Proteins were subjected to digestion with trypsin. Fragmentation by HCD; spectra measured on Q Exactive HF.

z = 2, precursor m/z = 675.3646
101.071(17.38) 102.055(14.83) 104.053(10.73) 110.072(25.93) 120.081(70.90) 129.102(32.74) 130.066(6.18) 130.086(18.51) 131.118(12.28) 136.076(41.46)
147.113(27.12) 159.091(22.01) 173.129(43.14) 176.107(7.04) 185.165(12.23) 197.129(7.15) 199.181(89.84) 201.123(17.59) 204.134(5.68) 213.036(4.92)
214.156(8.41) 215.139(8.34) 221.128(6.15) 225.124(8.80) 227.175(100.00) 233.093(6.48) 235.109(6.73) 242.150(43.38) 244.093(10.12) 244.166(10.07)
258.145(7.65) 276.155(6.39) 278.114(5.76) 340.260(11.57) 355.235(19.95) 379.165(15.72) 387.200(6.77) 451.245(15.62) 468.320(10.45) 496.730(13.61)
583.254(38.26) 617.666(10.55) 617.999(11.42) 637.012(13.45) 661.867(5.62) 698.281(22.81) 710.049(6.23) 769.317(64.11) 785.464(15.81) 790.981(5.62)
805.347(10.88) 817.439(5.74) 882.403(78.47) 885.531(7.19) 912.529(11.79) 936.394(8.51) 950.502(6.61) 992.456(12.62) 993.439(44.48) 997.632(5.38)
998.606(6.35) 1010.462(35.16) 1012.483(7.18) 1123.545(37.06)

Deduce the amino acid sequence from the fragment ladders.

Neutral precursor mass: 1348.715 Da, from m/z 675.3646 at charge 2+.

y-ion ladder, read starting at the C-terminus, from H2O plus a proton (19.018):
y1 147.113: +128.095 = K
y2 276.155: +129.042 = E
y3 379.165: +103.010 = C
y5 583.254: +204.089 = a gap that may be F + G (this step gives no order)
y6 698.281: +115.027 = D
y7 769.317: +71.036 = A
y8 882.403: +113.086 = L/I
y9 1010.462: +128.059 = Q
y10 1123.545: +113.083 = L/I
End of the y ladder to MH+: 226.18 = possibly L/I + L/I

Series: b; read from: N-terminus; start: a proton (1.007):
b2 227.175: +226.168 = possibly L/I + L/I
b3 340.260: +113.085 = L/I
b4 468.320: +128.060 = Q

That gives [226.168]LQLAD[204.089]CEK; these steps do not settle the rest. L stands for leucine or isoleucine, which have the same mass.

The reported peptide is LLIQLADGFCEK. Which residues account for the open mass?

The gap of 226.168 is LL, calculated 226.168.
The gap of 204.089 is GF, calculated 204.090.
The peptide's calculated mass is 1348.706 Da.

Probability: 0.99
Fragment annotation:
147.113 y1
276.155 y2
379.165 y3
583.254 y5
698.281 y6
769.317 y7
882.403 y8
1010.462 y9
1123.545 y10
227.175 b2
340.260 b3
468.320 b4
129.102 y1-H2O
130.086 y1-NH3
258.145 y2-H2O
992.456 y9-H2O
993.439 y9-NH3
496.730 y9-H2O^2
199.181 a2
214.156 internal IQ-CO
242.150 internal IQ
244.093 internal ADG
355.235 internal LIQ
101.071 imm(Q)
102.055 imm(E)
120.081 imm(F)